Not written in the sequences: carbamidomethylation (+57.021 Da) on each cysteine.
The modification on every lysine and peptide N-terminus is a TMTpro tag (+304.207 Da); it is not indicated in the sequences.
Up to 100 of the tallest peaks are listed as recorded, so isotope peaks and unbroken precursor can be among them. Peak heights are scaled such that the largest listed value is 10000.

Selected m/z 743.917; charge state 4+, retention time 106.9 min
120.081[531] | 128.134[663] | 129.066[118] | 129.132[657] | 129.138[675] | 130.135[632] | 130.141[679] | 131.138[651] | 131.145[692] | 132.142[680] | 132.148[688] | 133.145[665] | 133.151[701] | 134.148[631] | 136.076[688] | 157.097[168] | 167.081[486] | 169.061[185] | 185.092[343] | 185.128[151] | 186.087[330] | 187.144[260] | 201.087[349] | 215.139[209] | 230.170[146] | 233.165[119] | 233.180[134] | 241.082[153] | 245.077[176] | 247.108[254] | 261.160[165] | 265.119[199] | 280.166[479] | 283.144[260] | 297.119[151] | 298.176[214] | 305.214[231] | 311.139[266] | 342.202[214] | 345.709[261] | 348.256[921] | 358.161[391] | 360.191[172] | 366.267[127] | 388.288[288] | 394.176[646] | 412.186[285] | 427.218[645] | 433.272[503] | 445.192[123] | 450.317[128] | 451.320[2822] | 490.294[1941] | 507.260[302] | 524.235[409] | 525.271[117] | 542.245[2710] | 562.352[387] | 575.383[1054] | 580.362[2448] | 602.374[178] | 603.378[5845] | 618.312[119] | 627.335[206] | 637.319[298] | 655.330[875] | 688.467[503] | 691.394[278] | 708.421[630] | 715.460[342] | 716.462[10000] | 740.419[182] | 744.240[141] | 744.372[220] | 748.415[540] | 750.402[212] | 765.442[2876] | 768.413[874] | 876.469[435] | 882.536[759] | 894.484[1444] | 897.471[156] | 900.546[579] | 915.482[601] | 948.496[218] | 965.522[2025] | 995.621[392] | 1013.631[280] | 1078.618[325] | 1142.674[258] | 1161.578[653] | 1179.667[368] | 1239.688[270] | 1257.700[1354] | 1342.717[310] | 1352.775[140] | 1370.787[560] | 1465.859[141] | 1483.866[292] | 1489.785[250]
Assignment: QGLLPSLEDLLFYTIAEGQEK
Confidence in the match: 0.99
Could also be: n/a
Calculated monoisotopic mass: 2971.6403 Da
Explained intensity: 88%
Bond coverage: 17 of 20
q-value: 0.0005
Source protein: Glutaminase kidney isoform, mitochondrial (Gls, P13264)
Location: 138-158
Precursor neutral mass: 2971.639 Da
Residues the ladder does not order: P5-S6, Y13-I15
Ion assignments:
716.462: b4
603.378: b3
765.442: y4
451.320: y1
542.245: internal PSLED
580.362: y2
965.522: y6
490.294: b2
894.484: y5
1257.700: b9
575.383: a3
655.330: internal PSLEDL
882.536: b6-H2O
133.151: reporter ion
131.145: reporter ion
132.148: reporter ion
136.076: imm Y
132.142: reporter ion
130.141: reporter ion
129.138: reporter ion
133.145: reporter ion
128.134: reporter ion
129.132: reporter ion
131.138: reporter ion
394.176: internal FYT-H2O
427.218: internal PSLE
130.135: reporter ion
134.148: reporter ion
708.421: y3
900.546: b6
1370.787: b10
748.415: y4-NH3
120.081: imm F
433.272: b1
688.467: a4
167.081: internal PS-H2O
280.166: internal LPS-H2O
876.469: y5-H2O
995.621: b7-H2O
358.161: internal LED
562.352: y2-H2O
201.087: internal AE
185.092: internal PS
186.087: internal GQ
1342.717: y9
1483.866: b11
412.186: internal FYT
1013.631: b7
691.394: y3-NH3
1239.688: b9-H2O
311.139: internal FY
345.709: y3-H2O++
283.144: internal FY-CO
187.144: internal TI-CO
1142.674: b8
247.108: internal YT-H2O
1489.785: y10
305.214: whole tag
948.496: y6-NH3
298.176: internal LPS
342.202: internal DLL
215.139: internal TI
265.119: internal YT
245.077: internal ED
157.097: internal PS-CO
261.160: internal LF
185.128: internal IA
1465.859: b11-H2O
1352.775: b10-H2O
445.192: internal SLED
233.165: internal LF-CO
525.271: internal LFYT

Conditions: Biological source: Rattus norvegicus. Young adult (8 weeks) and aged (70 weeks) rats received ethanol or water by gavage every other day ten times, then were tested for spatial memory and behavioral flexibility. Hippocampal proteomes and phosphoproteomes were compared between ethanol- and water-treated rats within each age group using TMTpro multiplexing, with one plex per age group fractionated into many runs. Sample conditions: material: hippocampus; time: aged (70 weeks old at start); tmt mix: ethanol gavage and water gavage rats; fraction: 13. Protein cleavage by trypsin. The peptides were measured on Q Exactive HF.